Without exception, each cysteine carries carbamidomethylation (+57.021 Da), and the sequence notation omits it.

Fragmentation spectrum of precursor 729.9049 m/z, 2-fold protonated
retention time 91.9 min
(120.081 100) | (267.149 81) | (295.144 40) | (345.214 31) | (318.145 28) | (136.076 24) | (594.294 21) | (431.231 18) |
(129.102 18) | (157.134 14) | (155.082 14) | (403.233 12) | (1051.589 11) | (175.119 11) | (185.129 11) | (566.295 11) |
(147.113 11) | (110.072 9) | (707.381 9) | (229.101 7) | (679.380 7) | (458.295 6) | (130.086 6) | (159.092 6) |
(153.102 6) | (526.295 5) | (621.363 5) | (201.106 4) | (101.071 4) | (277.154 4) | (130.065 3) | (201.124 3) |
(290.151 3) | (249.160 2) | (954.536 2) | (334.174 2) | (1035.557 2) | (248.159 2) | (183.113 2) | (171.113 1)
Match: FFIPGYIYLPTK - 99%
PTMs: none
Formula: C76H107N13O16
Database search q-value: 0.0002
Assigned peaks: 147.113 y_1 +K, 248.159 y_2 +T, 345.214 y_3 +P, 458.295 y_4 +L, 621.363 y_5 +Y, 954.536 y_8 +GYI, 1051.589 y_9 +P, 526.295 y_9 2+, 295.144 b_2 +FF, 129.102 y_1-H2O, 130.086 y_1-NH3, 267.149 a_2, 155.082 int(PG), 249.160 int(YI-CO), 277.154 int(YI), 318.145 int(PGY), 334.174 int(GYI), 431.231 int(IPGY), 594.294 int(PGYIY), 707.381 int(PGYIYL), 120.081 immonium F, 136.076 immonium Y

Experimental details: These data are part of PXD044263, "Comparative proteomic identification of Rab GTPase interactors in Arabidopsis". The sample was obtained from Arabidopsis thaliana. Recorded for this sample: strain: Col-0; material: roots; treatment: naphthyl acetic acid; dose: 5 µM; time: 3 days after treatment (17 days growth); medium: 0.3x Murashige and Skoog, 1% sucrose, liquid; extract: anti-GFP co-immunoprecipitation of crosslinked microsomes. Peptides were generated by digestion with trypsin. The instrument used was Q Exactive.